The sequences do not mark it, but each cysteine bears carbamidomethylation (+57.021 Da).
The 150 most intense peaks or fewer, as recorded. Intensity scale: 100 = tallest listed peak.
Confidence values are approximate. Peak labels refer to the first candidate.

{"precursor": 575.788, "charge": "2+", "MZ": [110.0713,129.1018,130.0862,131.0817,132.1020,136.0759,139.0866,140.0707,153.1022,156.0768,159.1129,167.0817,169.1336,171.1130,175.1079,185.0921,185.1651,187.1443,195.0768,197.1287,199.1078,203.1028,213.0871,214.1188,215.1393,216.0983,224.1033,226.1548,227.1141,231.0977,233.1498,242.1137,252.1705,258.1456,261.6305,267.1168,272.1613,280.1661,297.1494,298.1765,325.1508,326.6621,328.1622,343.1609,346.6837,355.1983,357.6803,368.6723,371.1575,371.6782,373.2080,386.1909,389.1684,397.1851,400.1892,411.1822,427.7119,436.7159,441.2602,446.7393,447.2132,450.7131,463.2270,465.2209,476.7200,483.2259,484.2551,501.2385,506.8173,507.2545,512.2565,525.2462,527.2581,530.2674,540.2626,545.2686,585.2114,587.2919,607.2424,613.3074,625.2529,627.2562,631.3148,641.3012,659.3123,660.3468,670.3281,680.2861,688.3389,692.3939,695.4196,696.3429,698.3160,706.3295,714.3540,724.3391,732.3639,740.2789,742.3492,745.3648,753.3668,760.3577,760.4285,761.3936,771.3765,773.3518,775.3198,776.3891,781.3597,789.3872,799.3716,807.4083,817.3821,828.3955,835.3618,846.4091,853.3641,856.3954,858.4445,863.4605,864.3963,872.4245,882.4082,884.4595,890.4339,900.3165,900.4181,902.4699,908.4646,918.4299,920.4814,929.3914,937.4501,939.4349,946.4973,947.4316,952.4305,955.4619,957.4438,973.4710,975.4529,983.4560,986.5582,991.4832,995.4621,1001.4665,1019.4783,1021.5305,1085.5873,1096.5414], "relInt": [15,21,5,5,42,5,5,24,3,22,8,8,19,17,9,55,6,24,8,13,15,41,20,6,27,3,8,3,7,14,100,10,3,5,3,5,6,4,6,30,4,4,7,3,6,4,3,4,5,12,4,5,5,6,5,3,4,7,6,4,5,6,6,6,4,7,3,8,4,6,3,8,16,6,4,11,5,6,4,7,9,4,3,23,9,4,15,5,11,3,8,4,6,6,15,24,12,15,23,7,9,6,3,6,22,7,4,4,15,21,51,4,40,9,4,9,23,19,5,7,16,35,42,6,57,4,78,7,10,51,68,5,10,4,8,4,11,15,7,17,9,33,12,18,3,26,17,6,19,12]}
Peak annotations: 132.1020 = y(1) +L, 233.1498 = y(2) +T, 863.4605 = y(8), 920.4814 = y(9) +G, 1021.5305 = y(10) +T, 231.0977 = b(2) +ET, 389.1684 = b(4) +GT, 545.2686 = b(5) +R, 659.3123 = b(6) +N, 760.3577 = b(7) +T, 817.3821 = b(8) +G, 918.4299 = b(9) +T, 1019.4783 = b(10) +T, 215.1393 = y(2)-18, 373.2080 = y(4)-18, 902.4699 = y(9)-18, 213.0871 = b(2)-18, 371.1575 = b(4)-18, 527.2581 = b(5)-18, 641.3012 = b(6)-18, 742.3492 = b(7)-18, 371.6782 = b(7)-18^2+, 799.3716 = b(8)-18, 400.1892 = b(8)-18^2+, 900.4181 = b(9)-18, 450.7131 = b(9)-18^2+, 1001.4665 = b(10)-18, 501.2385 = b(10)-18^2+, 203.1028 = a(2), 631.3148 = a(6), 732.3639 = a(7), 789.3872 = a(8), 890.4339 = a(9), 991.4832 = a(10), 216.0983 = internal-NT
Candidates:
* ETGTRNTGTTL - 99%
Protein match: Isocitrate dehydrogenase [NAD] subunit, mitochondrial (idhg-1, Q20049) | Position in protein: 309-319 | Order not shown by the fragments: none

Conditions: Sample origin: Caenorhabditis elegans. Recorded for this sample: strain: syp-4::ha(ie29); gfp::cosa-1(meIs8); genotype: HA-tagged SYP-4, GFP-tagged COSA-1; material: meiotic nuclei from germline; time: young adult (48 hours after L1); medium: peptone-enriched nematode growth medium with E. coli OP50; treatment: bait: anti-HA antibody (SYP-4::HA); extract: anti-HA immunoprecipitation, in-gel digestion. Protease for the digest: chymotrypsin.